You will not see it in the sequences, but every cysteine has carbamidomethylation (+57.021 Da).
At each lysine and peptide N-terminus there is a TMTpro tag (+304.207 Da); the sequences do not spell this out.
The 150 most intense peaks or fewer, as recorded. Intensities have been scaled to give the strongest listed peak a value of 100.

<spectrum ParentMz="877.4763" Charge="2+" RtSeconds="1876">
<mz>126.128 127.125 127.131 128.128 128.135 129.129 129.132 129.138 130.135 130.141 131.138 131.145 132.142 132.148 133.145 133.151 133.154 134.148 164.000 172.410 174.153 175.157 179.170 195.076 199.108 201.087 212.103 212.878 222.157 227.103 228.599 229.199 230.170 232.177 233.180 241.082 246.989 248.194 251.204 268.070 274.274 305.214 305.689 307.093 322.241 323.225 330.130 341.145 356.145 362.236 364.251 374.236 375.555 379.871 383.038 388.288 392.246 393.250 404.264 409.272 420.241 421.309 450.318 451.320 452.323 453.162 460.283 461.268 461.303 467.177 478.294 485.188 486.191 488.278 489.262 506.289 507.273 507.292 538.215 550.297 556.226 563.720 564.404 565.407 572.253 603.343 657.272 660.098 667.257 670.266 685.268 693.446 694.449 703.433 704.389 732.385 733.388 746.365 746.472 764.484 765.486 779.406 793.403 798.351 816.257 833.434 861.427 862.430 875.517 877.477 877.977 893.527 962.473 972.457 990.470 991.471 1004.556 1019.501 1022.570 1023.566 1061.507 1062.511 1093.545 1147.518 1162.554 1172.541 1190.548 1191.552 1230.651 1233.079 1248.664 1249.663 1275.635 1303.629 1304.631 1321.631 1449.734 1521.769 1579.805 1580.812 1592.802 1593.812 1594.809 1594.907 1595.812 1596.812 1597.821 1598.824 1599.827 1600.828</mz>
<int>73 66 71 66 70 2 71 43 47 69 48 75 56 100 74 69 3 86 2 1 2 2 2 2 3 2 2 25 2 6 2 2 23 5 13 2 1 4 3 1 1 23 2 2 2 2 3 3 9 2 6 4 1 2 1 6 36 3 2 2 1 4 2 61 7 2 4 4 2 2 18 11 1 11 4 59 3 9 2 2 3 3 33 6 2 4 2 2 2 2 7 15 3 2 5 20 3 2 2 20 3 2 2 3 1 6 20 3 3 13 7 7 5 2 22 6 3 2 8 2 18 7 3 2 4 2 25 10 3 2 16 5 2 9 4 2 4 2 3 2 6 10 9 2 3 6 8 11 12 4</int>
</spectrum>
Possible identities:
- SNPEEEAELK - high
Modifications: only the fixed ones
Formula: C63[13C]14H126N14[15N]4O27
Monoisotopic mass: 1752.9391 Da
Precursor error: -0.6 ppm
Matched intensity: 87%
Backbone bonds with an ion: 9 of 9
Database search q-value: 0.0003
Ions assigned: 126.128 = reporter | 127.125 = reporter | 127.131 = reporter | 128.128 = reporter | 128.135 = reporter | 129.129 = reporter | 129.132 = reporter | 129.138 = reporter | 130.135 = reporter | 130.141 = reporter | 131.138 = reporter | 131.145 = reporter | 132.142 = reporter | 132.148 = reporter | 133.145 = reporter | 133.151 = reporter | 133.154 = reporter | 134.148 = reporter | 199.108 = int PE-CO | 201.087 = int EA | 212.103 = int NP | 227.103 = int PE | 305.214 = intact tag | 330.130 = int EEA | 341.145 = int NPE | 356.145 = int PEE | 364.251 = a1 | 392.246 = b1 | 393.250 = b1 isotope | 451.320 = y1 | 452.323 = y1 isotope | 478.294 = a2 | 485.188 = int PEEE | 486.191 = int PEEE isotope | 488.278 = b2-H2O | 489.262 = b2-NH3 | 506.289 = b2 | 507.292 = b2 isotope | 556.226 = int PEEEA | 564.404 = y2 | 565.407 = y2 isotope | 603.343 = b3 | 685.268 = int PEEEAE | 693.446 = y3 | 694.449 = y3 isotope | 704.389 = a4 | 732.385 = b4 | 733.388 = b4 isotope | 746.472 = y4-H2O | 764.484 = y4 | 765.486 = y4 isotope | 833.434 = a5 | 861.427 = b5 | 862.430 = b5 isotope | 875.517 = y5-H2O | 877.477 = prec^2+ | 877.977 = prec^2+ isotope | 893.527 = y5 | 962.473 = a6 | 972.457 = b6-H2O | 990.470 = b6 | 991.471 = b6 isotope | 1004.556 = y6-H2O | 1022.570 = y6 | 1023.566 = y6 isotope | 1061.507 = b7 | 1062.511 = b7 isotope | 1162.554 = a8 | 1172.541 = b8-H2O | 1190.548 = b8 | 1191.552 = b8 isotope | 1230.651 = y8-H2O | 1248.664 = y8 | 1249.663 = y8 isotope | 1275.635 = a9 | 1303.629 = b9 | 1304.631 = b9 isotope

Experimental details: Derived from Rattus norvegicus. Experimental condition: material: whole brain. The proteins underwent trypsin digestion. Fragmentation: HCD; instrument: Orbitrap Fusion.